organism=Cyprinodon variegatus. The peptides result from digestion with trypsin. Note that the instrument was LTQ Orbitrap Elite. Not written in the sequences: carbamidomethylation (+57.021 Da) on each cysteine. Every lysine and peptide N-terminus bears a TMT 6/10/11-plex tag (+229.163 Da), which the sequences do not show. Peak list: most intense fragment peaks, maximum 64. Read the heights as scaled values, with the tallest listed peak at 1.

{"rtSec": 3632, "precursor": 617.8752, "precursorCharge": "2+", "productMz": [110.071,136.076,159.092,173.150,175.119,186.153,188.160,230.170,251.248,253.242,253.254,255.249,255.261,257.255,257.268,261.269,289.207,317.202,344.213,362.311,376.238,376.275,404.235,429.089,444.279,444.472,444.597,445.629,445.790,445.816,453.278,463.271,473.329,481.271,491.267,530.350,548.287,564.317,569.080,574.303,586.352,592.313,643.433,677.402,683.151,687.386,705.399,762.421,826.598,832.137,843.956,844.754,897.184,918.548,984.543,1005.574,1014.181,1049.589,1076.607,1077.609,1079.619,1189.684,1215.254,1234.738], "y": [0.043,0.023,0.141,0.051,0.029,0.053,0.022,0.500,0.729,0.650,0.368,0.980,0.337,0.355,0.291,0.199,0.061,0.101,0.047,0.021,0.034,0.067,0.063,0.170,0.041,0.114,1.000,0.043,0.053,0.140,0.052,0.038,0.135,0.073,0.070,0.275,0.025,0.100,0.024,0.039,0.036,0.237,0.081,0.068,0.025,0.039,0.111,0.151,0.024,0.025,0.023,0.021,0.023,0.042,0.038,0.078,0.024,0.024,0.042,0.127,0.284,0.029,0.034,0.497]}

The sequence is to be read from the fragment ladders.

The precursor sits at m/z 617.8752 with charge 2+, so the neutral mass is 1233.736 Da.

Beginning at water plus a proton (19.018), read the y ions from the C-terminus:
y1 376.275: +357.257 = K(+229.16)
y2 473.329: +97.054 = P
y3 530.350: +57.021 = G
y4 643.433: +113.083 = L/I
y ion 918.548: +275.115 = perhaps F + Q (order unknown)
From the last y ion to the intact peptide (MH+): 316.20 = S with the terminal +229.16

b series, reading in from the N-terminus, initial value a proton (1.007):
b1 317.202: +316.195 = S with the terminal +229.16
b2 404.235: +87.033 = S
b3 491.267: +87.032 = S
b4 592.313: +101.046 = T
b5 705.399: +113.086 = L/I
b6 762.421: +57.022 = G
MH+ minus water minus the last b ion: 454.31 = perhaps K(+229.16) + P (order unknown)

The assignment is SSSTLGPK, and calculation gives its mass as 1233.733 Da. The ladders do not distinguish L from I.

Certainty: 99%
Fragment matches:
- cleaved tag, 230.170
- parent, 1234.738
- y3, 530.350
- b4, 592.313
- b6, 762.421
- y2, 473.329
- b5, 705.399
- b1, 317.202
- a4, 564.317
- y4, 643.433
- b3, 491.267
- a5, 677.402
- y1, 376.275
- b2, 404.235
- a1, 289.207
- y7, 918.548
- b5-H2O, 687.386
- b4-H2O, 574.303
- a3, 463.271
- a2, 376.238